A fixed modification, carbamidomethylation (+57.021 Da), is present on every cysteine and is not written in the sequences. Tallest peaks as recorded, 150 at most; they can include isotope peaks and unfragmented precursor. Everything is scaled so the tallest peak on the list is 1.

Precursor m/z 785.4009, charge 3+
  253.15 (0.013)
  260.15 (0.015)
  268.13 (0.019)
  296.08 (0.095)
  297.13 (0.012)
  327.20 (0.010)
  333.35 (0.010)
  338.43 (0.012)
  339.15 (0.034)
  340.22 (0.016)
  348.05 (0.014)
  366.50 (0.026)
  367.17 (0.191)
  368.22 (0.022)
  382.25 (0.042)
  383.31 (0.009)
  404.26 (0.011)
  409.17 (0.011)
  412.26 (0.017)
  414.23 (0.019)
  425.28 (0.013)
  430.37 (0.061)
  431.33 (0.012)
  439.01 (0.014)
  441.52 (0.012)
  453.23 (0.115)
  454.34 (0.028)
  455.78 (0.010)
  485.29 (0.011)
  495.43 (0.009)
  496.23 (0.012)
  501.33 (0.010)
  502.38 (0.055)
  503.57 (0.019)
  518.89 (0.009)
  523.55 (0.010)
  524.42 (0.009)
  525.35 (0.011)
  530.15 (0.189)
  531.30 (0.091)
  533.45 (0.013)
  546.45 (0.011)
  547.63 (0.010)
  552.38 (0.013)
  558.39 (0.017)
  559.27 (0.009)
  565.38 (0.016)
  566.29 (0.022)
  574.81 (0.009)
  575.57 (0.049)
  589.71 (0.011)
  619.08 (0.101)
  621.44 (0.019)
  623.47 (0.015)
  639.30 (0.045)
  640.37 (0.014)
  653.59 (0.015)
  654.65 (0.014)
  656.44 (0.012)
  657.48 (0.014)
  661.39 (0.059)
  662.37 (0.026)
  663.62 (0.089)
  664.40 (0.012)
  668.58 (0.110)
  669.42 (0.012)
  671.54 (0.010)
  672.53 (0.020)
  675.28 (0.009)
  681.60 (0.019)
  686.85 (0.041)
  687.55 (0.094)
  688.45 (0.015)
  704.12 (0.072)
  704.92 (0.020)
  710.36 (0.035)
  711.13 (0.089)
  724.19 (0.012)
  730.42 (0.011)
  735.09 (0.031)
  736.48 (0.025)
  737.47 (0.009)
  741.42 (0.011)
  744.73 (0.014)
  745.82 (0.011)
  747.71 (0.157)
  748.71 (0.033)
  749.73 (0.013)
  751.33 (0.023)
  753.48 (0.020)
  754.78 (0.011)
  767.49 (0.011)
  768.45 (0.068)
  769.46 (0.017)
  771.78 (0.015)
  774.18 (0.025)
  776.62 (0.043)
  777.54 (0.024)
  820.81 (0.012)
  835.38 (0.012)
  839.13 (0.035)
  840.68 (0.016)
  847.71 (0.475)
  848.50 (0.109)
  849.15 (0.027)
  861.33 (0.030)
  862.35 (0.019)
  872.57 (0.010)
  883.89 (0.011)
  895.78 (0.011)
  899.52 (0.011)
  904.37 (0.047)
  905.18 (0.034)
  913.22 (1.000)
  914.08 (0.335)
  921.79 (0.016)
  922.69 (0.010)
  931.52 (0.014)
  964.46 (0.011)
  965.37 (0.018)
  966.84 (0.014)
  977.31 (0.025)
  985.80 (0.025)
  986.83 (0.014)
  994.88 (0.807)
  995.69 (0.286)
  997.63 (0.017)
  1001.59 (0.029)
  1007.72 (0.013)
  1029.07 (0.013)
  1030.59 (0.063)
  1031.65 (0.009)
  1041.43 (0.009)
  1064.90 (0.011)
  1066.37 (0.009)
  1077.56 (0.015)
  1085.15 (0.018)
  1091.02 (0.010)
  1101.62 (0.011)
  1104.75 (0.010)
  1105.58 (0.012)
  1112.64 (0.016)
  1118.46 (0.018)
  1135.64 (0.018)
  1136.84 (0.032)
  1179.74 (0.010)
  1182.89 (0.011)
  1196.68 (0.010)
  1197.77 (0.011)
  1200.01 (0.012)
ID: [Gln->pyro-Glu]-QLAAYMEASAVSGGHQVLKPADK, near certain
Modified residues: cyclisation to pyroglutamate on the N-terminus
Theoretical neutral mass: 2353.1736 Da
Explained intensity: 53%
Bond coverage: 11 of 22
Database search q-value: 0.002
Protein: Surfactin synthase subunit 2 (srfAB, Q04747)
Taxon: Bacillus subtilis
Neutral mass: 2353.181 Da
Peaks accounted for:
b3 296.08
b4 367.17
b4 isotope 368.22
y4 430.37
y4 isotope 431.33
b5 530.15
y11++ 575.57
y12++ 619.08
b6 661.39
b6 isotope 662.37
y19+++ 663.62
y13++ 668.58
y14++ 704.12
y21+++ 711.13
y15++ 747.71
y7-NH3 753.48
y17++ 847.71
b8 861.33
b8 isotope 862.35
y18++ 913.22
y19++ 994.88

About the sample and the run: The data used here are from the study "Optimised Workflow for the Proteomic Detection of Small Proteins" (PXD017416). In terms of species, the sample is from Bacillus subtilis subsp. subtilis str. 168. Sample details: strain: 168 trp+; material: cells; extract: trypsin digest; method: LTQ Orbitrap Elite, CID. The digest was prepared with trypsin. The experiment used CID for fragmentation. Fragments were measured at unit resolution, so match them within 0.5 m/z.